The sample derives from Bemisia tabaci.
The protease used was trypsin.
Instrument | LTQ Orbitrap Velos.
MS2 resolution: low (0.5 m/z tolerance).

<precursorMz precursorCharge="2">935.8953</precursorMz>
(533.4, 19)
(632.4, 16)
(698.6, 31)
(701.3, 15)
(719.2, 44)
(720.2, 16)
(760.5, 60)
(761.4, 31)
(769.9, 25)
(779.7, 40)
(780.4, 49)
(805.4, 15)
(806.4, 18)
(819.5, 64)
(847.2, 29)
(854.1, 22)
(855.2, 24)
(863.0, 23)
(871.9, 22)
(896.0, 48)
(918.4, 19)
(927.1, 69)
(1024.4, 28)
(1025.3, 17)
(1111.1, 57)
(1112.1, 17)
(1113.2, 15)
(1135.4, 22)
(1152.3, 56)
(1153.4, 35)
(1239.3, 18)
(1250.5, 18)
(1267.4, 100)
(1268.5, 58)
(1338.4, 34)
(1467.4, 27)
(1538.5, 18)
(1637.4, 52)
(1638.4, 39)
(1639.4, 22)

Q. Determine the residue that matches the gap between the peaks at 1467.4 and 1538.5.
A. For a gap of 71.1, the match is alanine (A), with residue mass 71.0.

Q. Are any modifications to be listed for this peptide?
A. Yep: methylthio (MMTS) blocking on C2 and methylthio (MMTS) blocking on C7.

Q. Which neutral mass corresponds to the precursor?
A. The neutral mass is 1869.776 Da, from (m/z − 1.00728) × 2.

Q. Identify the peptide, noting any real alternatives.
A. {"YC(mmts)YKDQC(mmts)DKVEAVSK": "confident, 99%"}

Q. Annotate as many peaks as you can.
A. y5 at 533.4; y6 at 632.4; y12++ at 698.6; b5-H2O at 701.3; b5 at 719.2; b5 M+1 at 720.2; y7 at 760.5; y7 M+1 at 761.4; b12++ at 769.9; y13++ at 779.7; b13++ at 819.5; b6 at 847.2; b14++ at 863.0; precursor-H2O++ at 927.1; y9 at 1024.4; y9 M+1 at 1025.3; b8 at 1111.1; b8 M+1 at 1112.1; y10-NH3 at 1135.4; y10 at 1152.3; y10 M+1 at 1153.4; b9 at 1239.3; y11-NH3 at 1250.5; y11 at 1267.4; y11 M+1 at 1268.5; b10 at 1338.4; b11 at 1467.4; b12 at 1538.5; b13 at 1637.4; b13 M+1 at 1638.4